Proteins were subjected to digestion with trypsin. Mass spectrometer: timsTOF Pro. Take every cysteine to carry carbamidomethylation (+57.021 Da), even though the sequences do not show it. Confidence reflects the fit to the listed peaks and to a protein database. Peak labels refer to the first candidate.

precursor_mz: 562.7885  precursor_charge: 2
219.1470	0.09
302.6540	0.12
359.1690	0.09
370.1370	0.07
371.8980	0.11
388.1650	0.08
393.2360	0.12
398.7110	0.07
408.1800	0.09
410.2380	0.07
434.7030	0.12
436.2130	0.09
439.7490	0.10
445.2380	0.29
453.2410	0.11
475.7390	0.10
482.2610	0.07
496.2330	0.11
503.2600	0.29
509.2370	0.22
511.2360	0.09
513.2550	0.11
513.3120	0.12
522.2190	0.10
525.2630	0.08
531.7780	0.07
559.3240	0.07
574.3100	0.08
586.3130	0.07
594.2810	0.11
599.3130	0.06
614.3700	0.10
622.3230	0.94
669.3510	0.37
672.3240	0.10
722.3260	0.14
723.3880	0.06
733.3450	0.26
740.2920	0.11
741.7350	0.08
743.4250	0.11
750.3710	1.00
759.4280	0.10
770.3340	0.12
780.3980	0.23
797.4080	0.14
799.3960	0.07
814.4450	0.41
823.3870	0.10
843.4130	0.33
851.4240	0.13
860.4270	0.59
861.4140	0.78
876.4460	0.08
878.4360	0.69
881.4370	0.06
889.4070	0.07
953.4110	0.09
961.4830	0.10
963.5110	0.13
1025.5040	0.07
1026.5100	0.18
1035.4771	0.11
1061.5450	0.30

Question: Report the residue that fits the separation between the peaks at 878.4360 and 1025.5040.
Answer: The step is 147.0680; phenylalanine (F) has residue mass 147.0684 and matches it.

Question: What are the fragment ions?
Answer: y5 = 509.2370; y6 +L = 622.3230; y7 +Q = 750.3710; y8 +Q = 878.4360; y9 +F = 1025.5040; y9^2+ = 513.2550; b4 = 503.2600; y5-CH4SO = 445.2380; y7-NH3 = 733.3450; y8-H2O = 860.4270; y8-NH3 = 861.4140; b5-NH3 = 599.3130; a2 = 219.1470

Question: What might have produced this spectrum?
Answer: VFQQLTGM[Oxidation]GK, almost certain

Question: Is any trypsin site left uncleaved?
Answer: Count: 0.

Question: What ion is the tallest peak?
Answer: That's y7 at m/z 750.3710, in other words the last 7 residues (QLTGMGK), charge 1+.

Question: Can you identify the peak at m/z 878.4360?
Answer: Identity of m/z 878.4360: y8 - the last 8 residues (QQLTGMGK), charge 1+.